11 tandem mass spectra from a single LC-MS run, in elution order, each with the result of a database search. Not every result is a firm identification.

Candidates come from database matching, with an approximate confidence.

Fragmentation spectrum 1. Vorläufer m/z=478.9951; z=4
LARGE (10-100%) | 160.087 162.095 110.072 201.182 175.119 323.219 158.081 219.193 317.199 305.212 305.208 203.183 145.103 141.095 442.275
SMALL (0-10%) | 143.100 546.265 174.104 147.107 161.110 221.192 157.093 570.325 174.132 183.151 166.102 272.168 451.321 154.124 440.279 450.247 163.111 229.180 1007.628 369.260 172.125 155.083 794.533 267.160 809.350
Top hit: (itraq8)-HQAFEAELHANADR [0.90]
Assigned peaks:
110.072: immonium H
175.119: y1
305.212: whole tag
442.275: b1
546.265: y5
570.325: b2

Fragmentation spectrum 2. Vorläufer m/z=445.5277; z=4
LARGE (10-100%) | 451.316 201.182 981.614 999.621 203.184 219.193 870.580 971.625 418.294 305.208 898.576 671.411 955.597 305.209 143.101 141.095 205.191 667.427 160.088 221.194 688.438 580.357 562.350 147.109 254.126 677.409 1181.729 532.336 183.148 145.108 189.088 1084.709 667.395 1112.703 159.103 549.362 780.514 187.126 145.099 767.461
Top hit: (itraq8)-LNRPLTLSEK(itraq8) [0.99]
Assigned peaks:
451.316: y1
981.614: b6-H2O
999.621: b6
870.580: a5
971.625: a6
418.294: b1
898.576: b5
671.411: b3-NH3
305.209: whole tag
688.438: b3
580.357: y2
562.350: y2-H2O
1181.729: b8-H2O
532.336: b2
1084.709: a7
667.395: y3
1112.703: b7

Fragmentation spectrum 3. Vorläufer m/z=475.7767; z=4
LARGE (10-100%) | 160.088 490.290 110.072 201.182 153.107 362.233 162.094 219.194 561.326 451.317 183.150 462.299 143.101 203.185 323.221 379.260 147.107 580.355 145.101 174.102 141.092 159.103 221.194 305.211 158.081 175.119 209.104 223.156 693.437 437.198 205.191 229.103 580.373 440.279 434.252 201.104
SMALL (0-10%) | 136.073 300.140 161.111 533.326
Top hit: (itraq8)-GQAPLPMAHIEK(itraq8) [0.99]
Assigned peaks:
490.290: b2
110.072: immonium H
362.233: b1
561.326: b3
451.317: y1
462.299: a2
580.355: y2
305.211: whole tag
693.437: y3
437.198: int. PMAH
533.326: a3

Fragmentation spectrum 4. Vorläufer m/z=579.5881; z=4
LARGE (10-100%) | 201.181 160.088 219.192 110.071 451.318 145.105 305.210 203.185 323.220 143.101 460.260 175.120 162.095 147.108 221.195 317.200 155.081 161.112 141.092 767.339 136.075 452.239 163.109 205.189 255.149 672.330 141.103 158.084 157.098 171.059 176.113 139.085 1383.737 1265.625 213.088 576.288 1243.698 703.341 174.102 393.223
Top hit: (itraq8)-M(ox)EGELK(itraq8)GPGIDIK(itraq8) [0.60]
Assigned peaks:
451.318: y1
452.239: b1

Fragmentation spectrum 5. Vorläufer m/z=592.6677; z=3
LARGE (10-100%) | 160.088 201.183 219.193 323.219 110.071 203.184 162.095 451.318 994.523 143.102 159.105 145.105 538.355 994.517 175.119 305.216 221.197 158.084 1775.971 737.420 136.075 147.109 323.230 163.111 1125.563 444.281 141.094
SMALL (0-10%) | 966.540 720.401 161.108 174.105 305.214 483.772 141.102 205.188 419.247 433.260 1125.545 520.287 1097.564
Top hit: (itraq8)-RFEQEMLSK(itraq8) [0.90]
Assigned peaks:
451.318: y1
994.523: b5
538.355: y2
737.420: b3
1125.563: b6
720.401: b3-NH3
305.214: whole tag
520.287: y6++
1097.564: a6

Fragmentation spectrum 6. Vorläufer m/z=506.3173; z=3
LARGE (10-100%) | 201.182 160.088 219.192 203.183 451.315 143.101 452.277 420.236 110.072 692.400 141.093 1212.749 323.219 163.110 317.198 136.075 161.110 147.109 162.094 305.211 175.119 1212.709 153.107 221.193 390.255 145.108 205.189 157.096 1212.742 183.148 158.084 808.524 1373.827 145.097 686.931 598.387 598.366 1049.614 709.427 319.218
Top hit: (itraq8)-FTRPLFK(itraq8) [0.98]
Assigned peaks:
451.315: y1
452.277: b1
692.400: b3-NH3
305.211: whole tag
808.524: y4
598.387: y2
1049.614: b6-NH3
709.427: b3

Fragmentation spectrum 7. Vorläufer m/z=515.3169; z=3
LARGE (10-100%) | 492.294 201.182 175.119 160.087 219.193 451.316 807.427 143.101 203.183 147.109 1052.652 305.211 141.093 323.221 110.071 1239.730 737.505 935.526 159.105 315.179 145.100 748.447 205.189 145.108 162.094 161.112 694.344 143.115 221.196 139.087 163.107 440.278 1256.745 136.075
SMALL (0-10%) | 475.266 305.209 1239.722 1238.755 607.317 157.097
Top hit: (itraq8)-K(itraq8)LSDFGIR [0.99]
Assigned peaks:
492.294: y4
175.119: y1
807.427: y7
1052.652: b4
305.211: whole tag
737.505: b1
694.344: y6
1256.745: b6
475.266: y4-NH3
1239.722: b6-NH3
1238.755: b6-H2O
607.317: y5

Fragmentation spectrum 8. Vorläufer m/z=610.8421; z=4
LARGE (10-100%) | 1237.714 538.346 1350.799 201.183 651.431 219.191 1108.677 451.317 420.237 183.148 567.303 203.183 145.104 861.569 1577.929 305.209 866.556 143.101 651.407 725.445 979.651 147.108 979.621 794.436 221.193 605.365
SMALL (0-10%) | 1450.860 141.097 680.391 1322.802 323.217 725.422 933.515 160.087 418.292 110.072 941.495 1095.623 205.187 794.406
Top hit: (itraq8)-DFINFVSDK(itraq8)EWK(itraq8) [0.90]
Assigned peaks:
451.317: y1
420.237: b1
567.303: b2
305.209: whole tag
794.436: b4
680.391: b3
941.495: b5
Likely co-fragmented peptide: (itraq8)-K(itraq8)ELEEIVQPIISK(itraq8) [z=4] - y2 538.346, y3 651.431, y5 861.569, b2 866.556, b4 1108.677, b5 1237.714, b6 1350.799, b8 1577.929

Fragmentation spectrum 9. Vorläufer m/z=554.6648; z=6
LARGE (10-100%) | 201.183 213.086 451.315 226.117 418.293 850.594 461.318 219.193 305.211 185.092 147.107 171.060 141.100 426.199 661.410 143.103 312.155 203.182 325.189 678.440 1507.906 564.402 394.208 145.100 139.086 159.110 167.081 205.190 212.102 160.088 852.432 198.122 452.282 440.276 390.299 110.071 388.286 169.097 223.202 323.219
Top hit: (itraq8)-IK(itraq8)APSFSVSAPQVSIPDVNVNLK(itraq8) [0.90]
Assigned peaks:
451.315: y1
418.293: b1
850.594: b2
461.318: b3++
305.211: whole tag
661.410: y3-NH3
312.155: int. PDV
678.440: y3
1507.906: b9-H2O
564.402: y2
390.299: a1

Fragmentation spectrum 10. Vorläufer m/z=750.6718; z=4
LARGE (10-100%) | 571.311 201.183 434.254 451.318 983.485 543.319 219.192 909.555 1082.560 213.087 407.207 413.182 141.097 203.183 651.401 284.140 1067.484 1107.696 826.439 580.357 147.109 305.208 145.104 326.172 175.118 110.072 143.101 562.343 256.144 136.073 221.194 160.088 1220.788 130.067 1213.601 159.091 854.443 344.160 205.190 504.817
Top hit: (itraq8)-K(itraq8)GDVVIVLTGWRPGSGFTNTMR [0.90]
Assigned peaks:
909.555: b3
407.207: y3
1067.484: y10
1107.696: b5
175.118: y1
1220.788: b6
159.091: immonium W
504.817: b4++

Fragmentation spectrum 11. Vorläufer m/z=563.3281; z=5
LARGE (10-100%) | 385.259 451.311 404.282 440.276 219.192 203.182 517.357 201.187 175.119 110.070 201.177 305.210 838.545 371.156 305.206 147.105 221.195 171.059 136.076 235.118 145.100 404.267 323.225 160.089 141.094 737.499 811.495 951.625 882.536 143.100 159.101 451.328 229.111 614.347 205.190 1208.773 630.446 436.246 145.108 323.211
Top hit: (itraq8)-K(itraq8)TLISGMIDEPHAIVVDPLR [0.90]
Assigned peaks:
385.259: y3
175.119: y1
110.070: immonium H
305.210: whole tag
838.545: b2
737.499: b1
811.495: y7
951.625: b3
882.536: y8
614.347: y11-H2O++
1208.773: b6

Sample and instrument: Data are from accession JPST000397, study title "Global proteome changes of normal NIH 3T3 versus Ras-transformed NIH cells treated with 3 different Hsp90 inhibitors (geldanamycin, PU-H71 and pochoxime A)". Species sampled: Mus musculus. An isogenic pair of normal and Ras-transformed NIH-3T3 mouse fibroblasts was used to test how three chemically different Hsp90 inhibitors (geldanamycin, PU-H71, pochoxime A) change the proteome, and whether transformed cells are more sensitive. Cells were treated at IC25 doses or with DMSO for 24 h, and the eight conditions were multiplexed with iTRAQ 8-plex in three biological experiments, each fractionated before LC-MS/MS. Sample conditions: material: cultured fibroblast cells; time: 24 h treatment; medium: DMEM with 10% fetal bovine serum; mixed in run: normal NIH-3T3 and Ras-transformed NIH-3T3 cells treated with vehicle (DMSO), geldanamycin, PU-H71 or pochoxime A. Protease for the digest: trypsin. The instrument used was TripleTOF 5600.